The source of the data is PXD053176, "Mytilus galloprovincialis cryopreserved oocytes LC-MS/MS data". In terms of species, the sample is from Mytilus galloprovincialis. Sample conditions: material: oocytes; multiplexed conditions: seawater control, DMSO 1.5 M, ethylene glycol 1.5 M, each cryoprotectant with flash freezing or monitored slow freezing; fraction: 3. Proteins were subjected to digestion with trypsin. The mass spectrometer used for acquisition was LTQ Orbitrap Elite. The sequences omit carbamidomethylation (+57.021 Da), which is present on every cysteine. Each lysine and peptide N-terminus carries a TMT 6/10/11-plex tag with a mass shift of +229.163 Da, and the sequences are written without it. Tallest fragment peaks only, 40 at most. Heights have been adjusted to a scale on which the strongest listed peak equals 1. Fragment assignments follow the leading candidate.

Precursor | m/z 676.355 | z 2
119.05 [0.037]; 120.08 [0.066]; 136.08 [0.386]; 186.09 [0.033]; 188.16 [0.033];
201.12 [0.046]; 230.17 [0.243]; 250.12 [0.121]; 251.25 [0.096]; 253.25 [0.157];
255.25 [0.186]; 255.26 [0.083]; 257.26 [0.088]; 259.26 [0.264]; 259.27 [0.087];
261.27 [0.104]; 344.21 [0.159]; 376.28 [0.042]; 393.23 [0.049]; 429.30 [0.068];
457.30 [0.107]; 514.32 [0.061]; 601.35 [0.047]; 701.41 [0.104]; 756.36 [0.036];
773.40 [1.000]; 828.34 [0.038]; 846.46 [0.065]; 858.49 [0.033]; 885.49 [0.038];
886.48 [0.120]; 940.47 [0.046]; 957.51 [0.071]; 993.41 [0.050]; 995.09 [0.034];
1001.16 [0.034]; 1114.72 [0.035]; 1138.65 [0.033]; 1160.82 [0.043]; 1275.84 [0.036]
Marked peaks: 344.21 -> b1; 457.30 -> b2; 514.32 -> b3; 601.35 -> b4; 773.40 -> b6; 886.48 -> b7; 957.51 -> b8; 429.30 -> a2; 858.49 -> a7; 186.09 -> int AN; 136.08 -> Imm-Y; 230.17 -> tag ion
Ranked matches: {"NIGSGDIANYV": "secure"}
Elemental formula: C56[13C]4H95N14[15N]O20; Matched intensity: 53%; Backbone bonds with an ion: 7 of 10; Protein's organism: Mytilus galloprovincialis; Specificity: one end was not made by the enzyme; Order not shown by the fragments: G5-D6, N9-V11